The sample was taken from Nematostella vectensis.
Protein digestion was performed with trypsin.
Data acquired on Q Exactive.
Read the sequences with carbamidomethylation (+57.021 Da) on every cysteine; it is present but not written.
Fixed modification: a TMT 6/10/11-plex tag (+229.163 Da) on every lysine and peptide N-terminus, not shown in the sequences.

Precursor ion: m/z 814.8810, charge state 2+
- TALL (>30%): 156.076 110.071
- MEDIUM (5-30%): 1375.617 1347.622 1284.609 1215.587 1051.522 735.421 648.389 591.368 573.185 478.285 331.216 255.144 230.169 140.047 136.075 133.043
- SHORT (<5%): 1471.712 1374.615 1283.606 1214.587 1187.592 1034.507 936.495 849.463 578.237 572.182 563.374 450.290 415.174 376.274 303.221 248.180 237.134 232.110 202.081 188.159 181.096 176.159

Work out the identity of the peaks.
y1 = 156.076, y2 = 255.144, y3 = 415.174, y4 = 578.237, b1 = 331.216, b2 = 478.285, b3 = 591.368, b4 = 648.389, b5 = 735.421, b6 = 849.463, b7 = 936.495, b8 = 1051.522, b9 = 1214.587, b10 = 1374.615, y2-H2O = 237.134, a1 = 303.221, a2 = 450.290, a3 = 563.374, SN internal = 202.081, imm(H) = 110.071, imm(C(cam)) = 133.043, imm(Y) = 136.075, tag ion = 230.169

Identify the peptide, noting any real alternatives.
TFLGSNSDYCVH, probability 99%

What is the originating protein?
UspA domain-containing protein (NEMVEDRAFT_v1g244537, A7SDN9), residues 143 to 154.

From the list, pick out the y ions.
y1, y2, y3 and y4.

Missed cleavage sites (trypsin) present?
Zero missed sites.

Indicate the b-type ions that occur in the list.
b1, b2, b3, b4, b5, b6, b7, b8, b9 and b10.